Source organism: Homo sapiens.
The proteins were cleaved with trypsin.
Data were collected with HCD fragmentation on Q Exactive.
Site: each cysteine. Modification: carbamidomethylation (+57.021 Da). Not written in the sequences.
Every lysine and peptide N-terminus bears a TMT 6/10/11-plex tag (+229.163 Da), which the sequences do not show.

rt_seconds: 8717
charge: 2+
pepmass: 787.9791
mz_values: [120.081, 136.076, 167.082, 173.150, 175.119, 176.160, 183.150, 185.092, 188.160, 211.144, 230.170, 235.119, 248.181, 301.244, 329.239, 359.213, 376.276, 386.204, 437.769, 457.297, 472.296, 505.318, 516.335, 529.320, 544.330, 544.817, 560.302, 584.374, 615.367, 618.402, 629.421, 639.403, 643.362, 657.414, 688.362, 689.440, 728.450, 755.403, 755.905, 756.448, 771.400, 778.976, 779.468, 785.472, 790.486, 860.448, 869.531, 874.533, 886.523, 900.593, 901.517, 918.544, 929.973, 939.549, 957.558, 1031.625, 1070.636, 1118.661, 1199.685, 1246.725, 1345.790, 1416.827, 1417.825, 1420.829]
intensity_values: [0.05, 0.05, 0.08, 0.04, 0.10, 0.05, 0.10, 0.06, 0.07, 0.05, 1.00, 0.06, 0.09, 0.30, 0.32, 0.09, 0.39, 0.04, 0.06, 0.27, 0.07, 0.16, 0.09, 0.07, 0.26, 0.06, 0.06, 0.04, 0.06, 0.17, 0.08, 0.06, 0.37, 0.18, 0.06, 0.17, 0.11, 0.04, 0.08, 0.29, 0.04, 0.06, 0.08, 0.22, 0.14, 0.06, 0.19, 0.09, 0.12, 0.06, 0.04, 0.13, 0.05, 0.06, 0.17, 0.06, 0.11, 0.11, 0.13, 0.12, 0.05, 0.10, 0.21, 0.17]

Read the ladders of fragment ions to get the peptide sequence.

Taking the precursor at m/z 787.9791 with its charge of 2+, we get a neutral mass of 1573.944 Da.

Take water plus a proton (19.018) as the start and read the y series from the C-terminus:
y1 376.276: +357.258 = K(+229.16)
y2 505.318: +129.042 = E
y3 618.402: +113.084 = L/I
y4 689.440: +71.038 = A
y5 790.486: +101.046 = T
y6 918.544: +128.058 = Q
y7 1031.625: +113.081 = L/I
y8 1118.661: +87.036 = S
y9 1246.725: +128.064 = Q
Remaining mass between the last y ion and MH+: 328.23 = V with the terminal +229.16

For the b series, read from the N-terminus and start from a proton (1.007):
b1 329.239: +328.232 = V with the terminal +229.16
b2 457.297: +128.058 = Q
b3 544.330: +87.033 = S
b4 657.414: +113.084 = L/I
b5 785.472: +128.058 = Q
b6 886.523: +101.051 = T
b7 957.558: +71.035 = A
b8 1070.636: +113.078 = L/I
b9 1199.685: +129.049 = E
MH+ - H2O - last b ion: 357.26 = K(+229.16)

Peptide: VQSLQTALEK | calculated mass: 1573.945 Da. The steps do not tell L from I, so the letters chosen there are not shown by the ladders.

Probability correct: 99%
Peak assignments:
230.170  cleaved tag
301.244  a1
329.239  b1
376.276  y1
457.297  b2
505.318  y2
516.335  a3
544.330  b3
618.402  y3
629.421  a4
639.403  b4-H2O
657.414  b4
689.440  y4
778.976  parent-H2O++
779.468  parent-NH3++
785.472  b5
790.486  y5
886.523  b6
901.517  y6-NH3
918.544  y6
939.549  b7-H2O
957.558  b7
1031.625  y7
1070.636  b8
1118.661  y8
1199.685  b9
1246.725  y9